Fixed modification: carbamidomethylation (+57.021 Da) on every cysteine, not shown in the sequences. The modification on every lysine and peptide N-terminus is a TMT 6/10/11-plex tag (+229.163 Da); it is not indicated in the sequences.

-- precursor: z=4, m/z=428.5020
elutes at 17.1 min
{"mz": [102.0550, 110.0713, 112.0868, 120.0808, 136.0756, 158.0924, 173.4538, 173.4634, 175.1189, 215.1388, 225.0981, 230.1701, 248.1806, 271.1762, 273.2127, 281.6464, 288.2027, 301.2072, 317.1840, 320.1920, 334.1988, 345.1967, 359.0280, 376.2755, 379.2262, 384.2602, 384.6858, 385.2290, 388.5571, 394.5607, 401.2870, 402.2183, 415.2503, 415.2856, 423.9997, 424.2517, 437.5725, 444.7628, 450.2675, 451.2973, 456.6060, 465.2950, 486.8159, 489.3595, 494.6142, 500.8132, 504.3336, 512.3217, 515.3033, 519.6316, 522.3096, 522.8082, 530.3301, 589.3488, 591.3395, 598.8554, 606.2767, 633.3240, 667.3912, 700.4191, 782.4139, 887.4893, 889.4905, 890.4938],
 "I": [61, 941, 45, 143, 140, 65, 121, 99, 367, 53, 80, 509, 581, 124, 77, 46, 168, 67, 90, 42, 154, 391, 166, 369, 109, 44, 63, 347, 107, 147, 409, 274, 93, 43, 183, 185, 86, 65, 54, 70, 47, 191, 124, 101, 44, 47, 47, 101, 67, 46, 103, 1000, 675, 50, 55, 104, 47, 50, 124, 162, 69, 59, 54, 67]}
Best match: N(deam)GLGKDHEILR (99%)
Mods: deamidation on N1
Elemental formula: C69[13C]8H129N19[15N]2O22
Monoisotopic mass: 1709.9830 Da
Error: -2.4 ppm
Share of listed intensity explained: 62%
Backbone bonds with an ion: 9 of 10
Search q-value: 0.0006
Taxon: Homo sapiens
What each peak is:
522.8082: b(6)^2
110.0713: H immonium
530.3301: y(4)
230.1701: intact tag
401.2870: y(3)
345.1967: b(1)
175.1189: y(1)
402.2183: b(2)
465.2950: b(5)^2
424.2517: prec-18^4 iso1
423.9997: prec-18^4
288.2027: y(2)
334.1988: y(5)^2
394.5607: b(7)^3
271.1762: y(2)-17
667.3912: y(5)
598.8554: y(8)^2
512.3217: y(4)-18
437.5725: b(8)^3
782.4139: y(6)
515.3033: b(3)
158.0924: y(1)-17
102.0550: E immonium
591.3395: b(7)^2
112.0868: R-17 immonium
384.2602: y(3)-17
415.2856: internal GK

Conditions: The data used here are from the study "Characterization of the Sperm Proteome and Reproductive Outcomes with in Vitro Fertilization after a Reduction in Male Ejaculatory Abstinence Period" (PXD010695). The sample under study is from Homo sapiens. The sample: material: sperm from semen; clinical group: normal. Protease used: trypsin. Instrument: Orbitrap Fusion (fragmentation by HCD).